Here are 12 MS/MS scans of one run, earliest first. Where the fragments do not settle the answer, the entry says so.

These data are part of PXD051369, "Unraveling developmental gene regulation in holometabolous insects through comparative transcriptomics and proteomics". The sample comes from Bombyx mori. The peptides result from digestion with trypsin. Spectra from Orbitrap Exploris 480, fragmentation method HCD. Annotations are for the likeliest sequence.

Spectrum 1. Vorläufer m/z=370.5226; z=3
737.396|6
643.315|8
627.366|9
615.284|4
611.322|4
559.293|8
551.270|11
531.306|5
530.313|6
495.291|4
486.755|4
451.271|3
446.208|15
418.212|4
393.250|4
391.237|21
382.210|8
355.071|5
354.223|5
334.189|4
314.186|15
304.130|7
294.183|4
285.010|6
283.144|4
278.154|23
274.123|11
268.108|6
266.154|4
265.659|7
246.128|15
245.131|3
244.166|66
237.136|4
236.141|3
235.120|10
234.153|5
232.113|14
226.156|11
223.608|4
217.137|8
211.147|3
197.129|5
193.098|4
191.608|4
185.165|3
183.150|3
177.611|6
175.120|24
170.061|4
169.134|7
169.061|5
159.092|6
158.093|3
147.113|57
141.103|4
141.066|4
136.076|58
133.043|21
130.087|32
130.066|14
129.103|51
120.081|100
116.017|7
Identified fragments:
m/z 147.113: y1 +K
m/z 278.154: y2 +M
m/z 391.237: y3 +I
m/z 551.270: y4 +C(cam)
m/z 446.208: b3 +MK(cam)E
m/z 223.608: b3++
m/z 559.293: b4 +L
m/z 129.103: y1-H2O
m/z 130.087: y1-NH3
m/z 418.212: a3
m/z 133.043: imm(C(cam))
Interpretation: MK(cam)ELC(cam)IMK
Match probability: 0.35
Competing matches: (cam)-MKELC(cam)IMK (0.25); M(cam)KELC(cam)IMK (0.05)
Positional isomers that this scan does not fully resolve.

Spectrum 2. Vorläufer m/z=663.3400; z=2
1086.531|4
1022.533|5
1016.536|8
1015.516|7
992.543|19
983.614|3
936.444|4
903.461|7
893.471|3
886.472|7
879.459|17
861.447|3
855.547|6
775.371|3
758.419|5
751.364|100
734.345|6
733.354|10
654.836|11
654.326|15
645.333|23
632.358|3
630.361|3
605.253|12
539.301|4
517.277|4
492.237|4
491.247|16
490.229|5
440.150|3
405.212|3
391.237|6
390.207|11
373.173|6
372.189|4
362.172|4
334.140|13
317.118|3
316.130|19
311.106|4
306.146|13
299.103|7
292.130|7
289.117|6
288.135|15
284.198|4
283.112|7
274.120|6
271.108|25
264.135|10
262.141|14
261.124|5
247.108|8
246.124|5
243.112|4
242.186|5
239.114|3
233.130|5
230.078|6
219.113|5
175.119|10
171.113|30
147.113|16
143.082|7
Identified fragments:
m/z 147.113: y1 +K
m/z 262.141: y2 +D
m/z 491.247: y4 +TQ
m/z 751.364: y6 +PY
m/z 879.459: y7 +K
m/z 992.543: y8 +L
m/z 334.140: b2 +(ac)-QY
m/z 372.189: y3-H2O
m/z 373.173: y3-NH3
m/z 733.354: y6-H2O
m/z 861.447: y7-H2O
m/z 316.130: b2-H2O
m/z 143.082: a1
m/z 306.146: a2
m/z 233.130: int PY-CO
m/z 242.186: int LK
m/z 261.124: int PY
m/z 362.172: int PYT
m/z 490.229: int PYTQ
m/z 605.253: int PYTQD
Interpretation: (ac)-QYLKPYTQDK
Match probability: 0.85
Mods: acetylation on the N-terminus
Calculated monoisotopic mass: 1324.6663 Da
Mass error: -0.7 ppm

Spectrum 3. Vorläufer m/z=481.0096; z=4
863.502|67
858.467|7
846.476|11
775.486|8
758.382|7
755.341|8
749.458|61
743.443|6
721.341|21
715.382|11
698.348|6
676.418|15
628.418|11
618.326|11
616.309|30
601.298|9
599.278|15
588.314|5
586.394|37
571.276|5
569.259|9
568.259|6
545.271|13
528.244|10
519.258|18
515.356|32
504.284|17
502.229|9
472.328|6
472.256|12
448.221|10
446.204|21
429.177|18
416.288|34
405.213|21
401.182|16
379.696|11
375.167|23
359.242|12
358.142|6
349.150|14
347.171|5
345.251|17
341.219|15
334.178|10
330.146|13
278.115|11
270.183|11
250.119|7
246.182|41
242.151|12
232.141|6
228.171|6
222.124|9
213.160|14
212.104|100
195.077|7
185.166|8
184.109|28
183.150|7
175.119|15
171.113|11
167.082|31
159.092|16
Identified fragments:
m/z 175.119: y1 +R
m/z 359.242: y3 +IA
m/z 472.328: y4 +L
m/z 628.418: y6 +GV
m/z 743.443: y7 +N(deam)
m/z 858.467: y8 +D
Interpretation: VNDIHENIKDN(deam)GVLIAR
Match probability: 0.80

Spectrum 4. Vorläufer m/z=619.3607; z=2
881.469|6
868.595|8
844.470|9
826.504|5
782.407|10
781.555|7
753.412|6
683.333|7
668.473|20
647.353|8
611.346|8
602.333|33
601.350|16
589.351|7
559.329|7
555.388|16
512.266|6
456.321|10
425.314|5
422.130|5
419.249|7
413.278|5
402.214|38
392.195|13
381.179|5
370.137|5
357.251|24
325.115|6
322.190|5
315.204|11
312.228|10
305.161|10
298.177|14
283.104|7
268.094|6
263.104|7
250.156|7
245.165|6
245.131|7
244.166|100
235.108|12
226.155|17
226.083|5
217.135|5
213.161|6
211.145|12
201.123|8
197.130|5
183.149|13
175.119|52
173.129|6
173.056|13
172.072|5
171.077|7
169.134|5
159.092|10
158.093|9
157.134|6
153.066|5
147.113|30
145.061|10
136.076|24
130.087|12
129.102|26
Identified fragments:
m/z 147.113: y1 +K
m/z 244.166: y2 +P
m/z 357.251: y3 +L
m/z 456.321: y4 +V
m/z 555.388: y5 +V
m/z 668.473: y6 +I
m/z 781.555: y7 +L
m/z 868.595: y8 +S
m/z 173.056: b2 +GD
m/z 370.137: b4 +QS(-h2o)
m/z 683.333: b7 +SLI
m/z 782.407: b8 +V
m/z 881.469: b9 +V
m/z 129.102: y1-H2O
m/z 130.087: y1-NH3
m/z 226.155: y2-H2O
m/z 283.104: b3-H2O
m/z 145.061: a2
m/z 312.228: int IVV
m/z 413.278: int SLIV
m/z 425.314: int LIVV
Interpretation: GDQS(-h2o)SLIVVLPK
Match probability: 0.55
Competing matches: GD(-h2o)QSSLIVVLPK (0.25); GDQSS(-h2o)LIVVLPK (0.05)
Positional isomers that this scan does not fully resolve.

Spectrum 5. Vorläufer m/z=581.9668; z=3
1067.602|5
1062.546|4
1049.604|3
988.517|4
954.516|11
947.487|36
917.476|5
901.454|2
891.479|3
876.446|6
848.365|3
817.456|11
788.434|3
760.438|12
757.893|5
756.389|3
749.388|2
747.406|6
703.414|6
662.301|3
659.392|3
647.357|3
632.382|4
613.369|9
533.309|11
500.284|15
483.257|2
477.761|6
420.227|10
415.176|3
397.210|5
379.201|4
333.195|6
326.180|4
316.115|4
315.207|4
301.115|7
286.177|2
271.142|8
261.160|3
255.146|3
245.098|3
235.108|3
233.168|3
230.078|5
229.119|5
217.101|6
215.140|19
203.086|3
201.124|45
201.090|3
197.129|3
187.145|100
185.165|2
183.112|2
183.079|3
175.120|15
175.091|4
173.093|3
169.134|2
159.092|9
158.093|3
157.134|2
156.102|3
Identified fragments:
m/z 175.120: y1 +R
m/z 533.309: y5
m/z 703.414: y7 +GI
m/z 817.456: y8 +N
m/z 954.516: y9 +H
m/z 477.761: y9++
m/z 1067.602: y10 +L
m/z 757.893: y14++
m/z 229.119: b2 +DI
m/z 158.093: y1-NH3
m/z 201.124: a2
m/z 301.115: int DNA
Interpretation: DIDNAFLHNGITSGLR as its M+1 isotope
Match probability: 0.90
Mods: none
Calculated monoisotopic mass: 1741.8747 Da

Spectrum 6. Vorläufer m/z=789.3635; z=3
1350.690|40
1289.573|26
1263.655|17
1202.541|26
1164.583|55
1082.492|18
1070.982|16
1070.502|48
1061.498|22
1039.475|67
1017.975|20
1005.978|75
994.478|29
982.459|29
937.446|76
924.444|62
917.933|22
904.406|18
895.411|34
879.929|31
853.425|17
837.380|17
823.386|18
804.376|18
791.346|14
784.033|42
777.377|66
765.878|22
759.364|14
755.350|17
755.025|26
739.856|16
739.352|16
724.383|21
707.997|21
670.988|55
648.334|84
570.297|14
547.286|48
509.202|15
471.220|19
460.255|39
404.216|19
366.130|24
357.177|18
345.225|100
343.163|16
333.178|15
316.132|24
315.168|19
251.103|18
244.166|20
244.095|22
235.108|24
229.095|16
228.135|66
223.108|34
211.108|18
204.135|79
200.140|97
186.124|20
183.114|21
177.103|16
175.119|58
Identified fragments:
m/z 175.119: y1 +R
m/z 345.225: y3 +GI
m/z 460.255: y4 +N(deam)
m/z 547.286: y5 +S
m/z 648.334: y6 +T
m/z 777.377: y7 +E
m/z 924.444: y8 +F
m/z 1039.475: y9 +D
m/z 1202.541: y10 +Y
m/z 1289.573: y11 +S
m/z 228.135: b2 +LN
m/z 471.220: b4 +NE
m/z 570.297: b5 +V
m/z 759.364: y7-H2O
m/z 211.108: b2-NH3
m/z 200.140: a2
m/z 343.163: int NEV
m/z 366.130: int SYD
Interpretation: LNNEVTAEGFSYDFETSN(deam)GIR as its M+2 isotope
Match probability: 0.60

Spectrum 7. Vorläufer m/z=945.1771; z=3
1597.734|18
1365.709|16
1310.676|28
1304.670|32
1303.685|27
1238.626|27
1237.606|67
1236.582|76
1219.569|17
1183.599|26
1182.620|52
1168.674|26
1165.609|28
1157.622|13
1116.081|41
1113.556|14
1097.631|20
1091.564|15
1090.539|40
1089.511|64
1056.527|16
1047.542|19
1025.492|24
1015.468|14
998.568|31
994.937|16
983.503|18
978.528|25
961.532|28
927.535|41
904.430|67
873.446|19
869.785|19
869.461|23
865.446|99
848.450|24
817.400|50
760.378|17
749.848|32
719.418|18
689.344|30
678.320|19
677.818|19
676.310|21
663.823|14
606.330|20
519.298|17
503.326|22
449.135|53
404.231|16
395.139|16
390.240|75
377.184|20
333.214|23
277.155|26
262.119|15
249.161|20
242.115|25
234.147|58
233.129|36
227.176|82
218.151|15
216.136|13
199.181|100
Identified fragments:
m/z 234.147: y2 +SK
m/z 333.214: y3 +V
m/z 519.298: y4 +W
m/z 606.330: y5 +S
m/z 719.418: y6 +L
m/z 848.450: y7 +E
m/z 961.532: y8 +L
m/z 1365.709: y11 +QFE
m/z 1047.542: y17++
m/z 1116.081: y18++ +H
m/z 1165.609: y19++ +V
m/z 1303.685: y21++ +YL
m/z 869.461: y21+++
m/z 227.176: b2 +II
m/z 390.240: b3 +Y
m/z 503.326: b4 +L
m/z 983.503: b8
m/z 1157.622: b19++
m/z 216.136: y2-H2O
m/z 199.181: a2
m/z 404.231: int KQF
Interpretation: IIYLVHDELKDKQFELELSWVSK as its M+1 isotope
Match probability: 0.99
Mods: none
Calculated monoisotopic mass: 2831.5109 Da
Protein's organism: Bombyx mori

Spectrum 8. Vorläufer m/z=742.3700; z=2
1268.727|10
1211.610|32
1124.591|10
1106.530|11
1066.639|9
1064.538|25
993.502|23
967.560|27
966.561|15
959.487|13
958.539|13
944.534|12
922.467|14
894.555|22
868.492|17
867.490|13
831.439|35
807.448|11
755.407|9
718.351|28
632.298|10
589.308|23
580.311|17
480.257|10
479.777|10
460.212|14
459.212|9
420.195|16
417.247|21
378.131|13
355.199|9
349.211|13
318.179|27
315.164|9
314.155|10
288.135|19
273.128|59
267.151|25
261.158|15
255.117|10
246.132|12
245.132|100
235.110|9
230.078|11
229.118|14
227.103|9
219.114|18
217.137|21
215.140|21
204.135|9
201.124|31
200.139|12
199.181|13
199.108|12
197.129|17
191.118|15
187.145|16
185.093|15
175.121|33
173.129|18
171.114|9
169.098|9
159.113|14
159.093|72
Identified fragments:
m/z 261.158: y2 +NK
m/z 318.179: y3 +G
m/z 417.247: y4 +V
m/z 580.311: y5 +Y
m/z 922.467: y8 +DNL
m/z 993.502: y9 +A
m/z 1064.538: y10 +A
m/z 1211.610: y11 +F
m/z 273.128: b2 +(+26)-M(ox)V
m/z 420.195: b3 +F
m/z 255.117: b2-H2O
m/z 245.132: a2
Interpretation: (+26)-M(ox)VFAADNLYVGNK
Match probability: 0.75

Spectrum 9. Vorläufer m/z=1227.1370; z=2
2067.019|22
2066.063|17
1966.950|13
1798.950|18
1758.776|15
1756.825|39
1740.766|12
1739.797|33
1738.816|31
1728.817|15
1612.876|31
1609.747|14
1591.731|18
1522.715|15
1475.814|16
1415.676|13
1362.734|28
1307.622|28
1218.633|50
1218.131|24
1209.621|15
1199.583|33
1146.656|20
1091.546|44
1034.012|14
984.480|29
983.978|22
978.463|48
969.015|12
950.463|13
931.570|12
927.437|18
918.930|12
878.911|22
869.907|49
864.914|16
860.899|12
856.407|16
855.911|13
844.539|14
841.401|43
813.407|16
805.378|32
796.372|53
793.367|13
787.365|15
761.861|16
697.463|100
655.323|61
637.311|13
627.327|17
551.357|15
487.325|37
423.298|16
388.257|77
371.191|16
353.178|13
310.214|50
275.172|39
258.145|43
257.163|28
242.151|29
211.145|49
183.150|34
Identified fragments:
m/z 275.172: y2 +QK
m/z 388.257: y3 +L
m/z 487.325: y4 +V
m/z 697.463: y6 +PL
m/z 844.539: y7 +F
m/z 931.570: y8 +S
m/z 1146.656: y10 +SQ
m/z 1362.734: y12 +TD
m/z 1475.814: y13 +I
m/z 1612.876: y14 +H
m/z 1798.950: y15 +W
m/z 371.191: b3 +(ac)-LNT
m/z 655.323: b5 +FH
m/z 841.401: b6 +W
m/z 978.463: b7 +H
m/z 1091.546: b8 +I
m/z 1307.622: b10 +TD
m/z 1522.715: b12 +SQ
m/z 761.861: b12++
m/z 1609.747: b13 +S
m/z 805.378: b13++
m/z 1756.825: b14 +F
m/z 878.911: b14++
m/z 927.437: b15++ +P
m/z 1966.950: b16 +L
m/z 983.978: b16++
m/z 257.163: y2-H2O
m/z 258.145: y2-NH3
m/z 2066.063: y17-NH3
m/z 637.311: b5-H2O
m/z 1591.731: b13-H2O
m/z 796.372: b13-H2O++
m/z 1738.816: b14-H2O
m/z 1739.797: b14-NH3
m/z 869.907: b14-H2O++
m/z 918.930: b15-NH3++
m/z 242.151: a2
m/z 627.327: a5
m/z 813.407: a6
m/z 950.463: a7
m/z 1728.817: a14
m/z 1218.131: parent-H2O++
m/z 1218.633: parent-NH3++
m/z 183.150: int PL-CO
m/z 211.145: int PL
m/z 310.214: int PLV
m/z 423.298: int PLVL
m/z 551.357: int PLVLQ
m/z 984.480: b16++ 13C
Interpretation: (ac)-LNTFHWHITDSQSFPLVLQK
Match probability: 0.80

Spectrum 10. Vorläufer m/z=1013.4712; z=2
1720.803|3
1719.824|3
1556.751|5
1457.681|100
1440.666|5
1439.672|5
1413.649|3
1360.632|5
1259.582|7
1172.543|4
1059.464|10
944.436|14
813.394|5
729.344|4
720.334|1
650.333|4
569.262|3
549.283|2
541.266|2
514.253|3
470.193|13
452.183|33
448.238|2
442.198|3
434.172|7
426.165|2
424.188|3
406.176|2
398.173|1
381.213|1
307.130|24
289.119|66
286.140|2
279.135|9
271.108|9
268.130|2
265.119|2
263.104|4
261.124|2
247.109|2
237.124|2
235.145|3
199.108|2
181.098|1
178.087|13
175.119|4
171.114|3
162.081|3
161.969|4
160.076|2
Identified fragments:
m/z 175.119: y1 +R
m/z 448.238: y3 +C(cam)L
m/z 549.283: y4 +T
m/z 650.333: y5 +T
m/z 813.394: y6 +Y
m/z 944.436: y7 +M
m/z 1059.464: y8 +D
m/z 1172.543: y9 +L
m/z 1259.582: y10 +S
m/z 1360.632: y11 +T
m/z 1457.681: y12 +P
m/z 729.344: y12++
m/z 1556.751: y13 +V
m/z 1719.824: y14 +Y
m/z 307.130: b2 +(ac)-YT
m/z 470.193: b3 +Y
m/z 569.262: b4 +V
m/z 1439.672: y12-H2O
m/z 1440.666: y12-NH3
m/z 720.334: y12-H2O++
m/z 289.119: b2-H2O
m/z 452.183: b3-H2O
m/z 178.087: a1
m/z 279.135: a2
m/z 442.198: a3
m/z 541.266: a4
m/z 171.114: int PT-CO
m/z 181.098: int PT-H2O
m/z 199.108: int PT
m/z 237.124: int TY-CO
m/z 247.109: int TY-H2O
m/z 265.119: int TY
m/z 268.130: int PTS-H2O
m/z 286.140: int PTS
m/z 514.253: int PTSLD
Interpretation: (ac)-YTYVPTSLDMYTTC(cam)LR
Match probability: 0.85
Mods: acetylation on the N-terminus and carbamidomethylation on C14
Calculated monoisotopic mass: 2024.9224 Da
Mass error: +2.7 ppm

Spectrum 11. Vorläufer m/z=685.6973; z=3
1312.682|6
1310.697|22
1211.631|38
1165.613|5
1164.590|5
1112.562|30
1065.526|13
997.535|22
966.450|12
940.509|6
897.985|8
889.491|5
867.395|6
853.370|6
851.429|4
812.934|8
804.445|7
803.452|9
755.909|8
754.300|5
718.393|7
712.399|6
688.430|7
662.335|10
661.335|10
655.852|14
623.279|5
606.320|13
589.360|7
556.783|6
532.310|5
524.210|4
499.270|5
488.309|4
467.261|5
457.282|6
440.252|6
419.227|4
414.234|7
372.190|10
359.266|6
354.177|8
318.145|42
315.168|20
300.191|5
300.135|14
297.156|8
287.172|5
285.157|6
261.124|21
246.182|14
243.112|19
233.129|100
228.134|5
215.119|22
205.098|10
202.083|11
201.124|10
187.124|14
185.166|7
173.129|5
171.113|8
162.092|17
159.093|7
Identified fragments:
m/z 246.182: y2 +VK
m/z 359.266: y3 +L
m/z 488.309: y4 +E
m/z 589.360: y5 +T
m/z 688.430: y6 +V
m/z 803.452: y7 +D
m/z 940.509: y8 +H
m/z 997.535: y9 +G
m/z 499.270: y9++
m/z 1112.562: y10 +D
m/z 556.783: y10++
m/z 1211.631: y11 +V
m/z 606.320: y11++
m/z 1310.697: y12 +V
m/z 655.852: y12++
m/z 712.399: y13++ +L
m/z 755.909: y14++ +S
m/z 812.934: y15++ +N
m/z 897.985: y17++ +GL
m/z 261.124: b2 +(ac)-AF
m/z 318.145: b3 +G
m/z 243.112: b2-H2O
m/z 300.135: b3-H2O
m/z 233.129: a2
m/z 171.113: int GL
m/z 173.129: int SL-CO
m/z 201.124: int SL
m/z 202.083: int NS
m/z 205.098: int FG
m/z 228.134: int LN
m/z 285.157: int GLN
m/z 297.156: int LNS-H2O
m/z 300.191: int SLV
m/z 315.168: int LNS
m/z 372.190: int GLNS
m/z 414.234: int NSLV
Interpretation: (ac)-AFGLNSLVVDGHDVTELVK
Match probability: 0.80

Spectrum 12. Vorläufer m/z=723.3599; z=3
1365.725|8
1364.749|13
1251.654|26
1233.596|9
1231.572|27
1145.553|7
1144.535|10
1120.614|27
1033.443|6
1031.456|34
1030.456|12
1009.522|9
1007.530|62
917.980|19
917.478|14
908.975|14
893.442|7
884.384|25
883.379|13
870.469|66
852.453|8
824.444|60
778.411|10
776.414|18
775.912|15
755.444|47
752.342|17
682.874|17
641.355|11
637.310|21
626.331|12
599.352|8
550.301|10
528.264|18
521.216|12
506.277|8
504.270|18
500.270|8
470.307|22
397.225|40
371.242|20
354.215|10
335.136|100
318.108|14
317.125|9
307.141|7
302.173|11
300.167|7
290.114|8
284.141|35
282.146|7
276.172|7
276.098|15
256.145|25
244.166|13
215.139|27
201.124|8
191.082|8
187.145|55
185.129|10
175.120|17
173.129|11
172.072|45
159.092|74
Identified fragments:
m/z 175.120: y1 +R
m/z 371.242: y3 +PV
m/z 470.307: y4 +V
m/z 599.352: y5 +E
m/z 755.444: y7 +GV
m/z 870.469: y8 +N(deam)
m/z 1007.530: y9 +H
m/z 504.270: y9++
m/z 1120.614: y10 +L
m/z 1251.654: y11 +M
m/z 626.331: y11++
m/z 1364.749: y12 +L
m/z 682.874: y12++
m/z 775.912: y13++ +W
m/z 824.444: y14++ +P
m/z 917.478: y15++ +W
m/z 172.072: b2 +NG
m/z 335.136: b3 +Y
m/z 521.216: b4 +W
m/z 354.215: y3-NH3
m/z 852.453: y8-H2O
m/z 908.975: y15-NH3++
m/z 317.125: b3-H2O
m/z 318.108: b3-NH3
m/z 1030.456: b8-H2O
m/z 1031.456: b8-NH3
m/z 1144.535: b9-NH3
m/z 307.141: a3
m/z 256.145: int WP-CO
m/z 284.141: int WP
m/z 397.225: int PWL
m/z 528.264: int PWLM
m/z 778.411: int PWLMLH
m/z 159.092: imm(W)
m/z 776.414: y13++ 13C
m/z 917.980: y15++ 13C
Interpretation: NGYWPWLMLHN(deam)GVEVPVR
Match probability: 0.90
Mods: deamidation on N11
Calculated monoisotopic mass: 2167.0673 Da
Mass error: -4.4 ppm
Protein's organism: Bombyx mori